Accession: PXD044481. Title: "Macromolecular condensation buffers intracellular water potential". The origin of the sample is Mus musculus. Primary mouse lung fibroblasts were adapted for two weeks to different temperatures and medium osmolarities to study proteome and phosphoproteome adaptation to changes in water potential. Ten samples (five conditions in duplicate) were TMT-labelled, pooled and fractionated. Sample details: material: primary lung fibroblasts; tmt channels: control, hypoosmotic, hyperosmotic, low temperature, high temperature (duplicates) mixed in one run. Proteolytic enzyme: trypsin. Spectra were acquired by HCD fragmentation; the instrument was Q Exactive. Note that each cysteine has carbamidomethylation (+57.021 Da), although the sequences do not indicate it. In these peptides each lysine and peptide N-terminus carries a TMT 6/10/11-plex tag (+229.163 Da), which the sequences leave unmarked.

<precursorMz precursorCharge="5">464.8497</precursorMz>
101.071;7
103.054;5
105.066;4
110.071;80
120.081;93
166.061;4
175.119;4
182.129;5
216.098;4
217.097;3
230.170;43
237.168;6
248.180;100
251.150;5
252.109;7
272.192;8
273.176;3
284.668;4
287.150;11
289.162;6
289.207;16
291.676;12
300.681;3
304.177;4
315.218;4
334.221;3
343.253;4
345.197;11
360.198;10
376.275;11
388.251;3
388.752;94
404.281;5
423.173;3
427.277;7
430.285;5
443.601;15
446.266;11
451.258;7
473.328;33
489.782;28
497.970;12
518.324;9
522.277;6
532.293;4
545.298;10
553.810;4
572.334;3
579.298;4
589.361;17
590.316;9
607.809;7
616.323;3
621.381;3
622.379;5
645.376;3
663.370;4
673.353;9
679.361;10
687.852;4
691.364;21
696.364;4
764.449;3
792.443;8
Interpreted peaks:
376.28,y_1
473.33,y_2
237.17,y_2^2+
315.22,y_3^2+
388.75,y_4^2+
446.27,y_5^2+
489.78,y_6^2+
553.81,y_7^2+
696.36,y_10^2+
679.36,b_4
792.44,b_5
522.28,b_7^2+
579.30,b_8^2+
607.81,b_9^2+
545.30,y_7-NH3^2+
687.85,y_10-NH3^2+
764.45,a_5
216.10,int(SQ)
251.15,int(IH)
252.11,int(HN)
304.18,int(FR)
423.17,int(HNNG)
101.07,immonium Q
110.07,immonium H
120.08,immonium F
230.17,tag ion
Rank 1: FSSQIHNNGQSDFRPK (0.99)
Mods: only the fixed ones | Calculated mass: 2319.2126 Da | Mass error: -0.2 ppm | Intensity explained: 58% | Cleavages seen: 12 of 15 | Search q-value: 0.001 | Protein: Lysyl oxidase homolog 2 (Loxl2, P58022) | Protein positions: 601-616 | Order not shown by the fragments: F1-Q4